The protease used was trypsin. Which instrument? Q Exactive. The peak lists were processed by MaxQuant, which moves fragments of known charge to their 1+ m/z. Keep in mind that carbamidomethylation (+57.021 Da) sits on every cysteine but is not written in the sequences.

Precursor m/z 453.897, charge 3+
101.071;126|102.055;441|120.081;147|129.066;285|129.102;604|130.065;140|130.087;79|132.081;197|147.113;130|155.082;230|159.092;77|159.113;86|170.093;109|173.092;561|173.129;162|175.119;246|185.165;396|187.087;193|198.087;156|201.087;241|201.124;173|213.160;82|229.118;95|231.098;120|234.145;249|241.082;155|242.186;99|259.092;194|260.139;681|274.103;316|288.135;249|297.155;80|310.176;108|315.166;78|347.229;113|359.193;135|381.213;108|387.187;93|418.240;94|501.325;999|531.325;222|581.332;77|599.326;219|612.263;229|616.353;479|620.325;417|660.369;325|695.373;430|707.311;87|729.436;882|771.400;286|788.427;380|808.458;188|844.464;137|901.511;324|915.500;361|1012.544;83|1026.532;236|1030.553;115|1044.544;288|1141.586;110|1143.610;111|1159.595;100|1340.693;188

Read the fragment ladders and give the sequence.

The precursor ion at m/z 453.897 carries charge 3+, so its neutral mass is 1358.669 Da.

In the y series, reading runs from the C-terminus and begins at water plus a proton (19.018):
y1 147.113: +128.095 = K
y3 418.240: +271.127 = possibly D + R (order not shown)
y4 531.325: +113.085 = L/I
y5 660.369: +129.044 = E
y6 788.427: +128.058 = Q
y7 901.511: +113.084 = L/I
y8 1030.553: +129.042 = E
y9 1159.595: +129.042 = E
Difference between MH+ and the last y ion: 200.08 = possibly A + E (order not shown)

So far the sequence reads <200.08>EELQEL<271.127>K, with masses in place of the unread parts. Mass does not tell L from I, so L stands for either.

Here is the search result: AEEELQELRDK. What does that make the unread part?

200.08: AE, 200.080 by calculation
271.127: RD, 271.128 by calculation
Total: 1358.668 Da calculated, 1358.669 Da from the precursor.

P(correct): 99%
Annotation:
- 101.071: Q immonium
- 102.055: E immonium
- 129.102: y1-H2O
- 130.087: y1-NH3
- 147.113: y1
- 173.092: a2
- 201.087: b2
- 418.240: y3
- 531.325: y4
- 660.369: y5
- 771.400: y6-NH3
- 788.427: y6
- 901.511: y7
- 1012.544: y8-H2O
- 1030.553: y8
- 1141.586: y9-H2O
- 1159.595: y9